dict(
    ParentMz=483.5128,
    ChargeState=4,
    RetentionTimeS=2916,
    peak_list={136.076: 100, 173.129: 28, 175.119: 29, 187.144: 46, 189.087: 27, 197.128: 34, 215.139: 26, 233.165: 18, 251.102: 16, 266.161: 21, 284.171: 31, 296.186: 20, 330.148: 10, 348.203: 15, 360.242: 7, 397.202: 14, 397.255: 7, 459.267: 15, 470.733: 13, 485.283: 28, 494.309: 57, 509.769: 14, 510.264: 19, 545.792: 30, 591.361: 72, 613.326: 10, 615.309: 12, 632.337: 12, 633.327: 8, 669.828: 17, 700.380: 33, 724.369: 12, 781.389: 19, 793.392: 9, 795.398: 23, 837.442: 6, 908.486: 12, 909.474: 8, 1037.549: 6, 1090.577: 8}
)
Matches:
  SEKLKELFDYSPPLHK | highly likely
Modifications: none
Precursor mass error: +1.1 ppm
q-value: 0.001
Observed mass: 1930.022 Da
Peak annotations: immonium Y 136.076, a2 189.087, y2-H2O 266.161, y2 284.171, y5++ 296.186, internal PLH 348.203, y3 397.255, y4 494.309, b9++ 545.792, y5 591.361, b9 1090.577

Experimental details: The sample derives from Mus musculus. Conditions of this sample: material: nuclear extract; extract: GFP-trap immunoprecipitate. The digesting enzyme was trypsin. The instrument in this experiment was Q Exactive HF-X; ions were fragmented by HCD.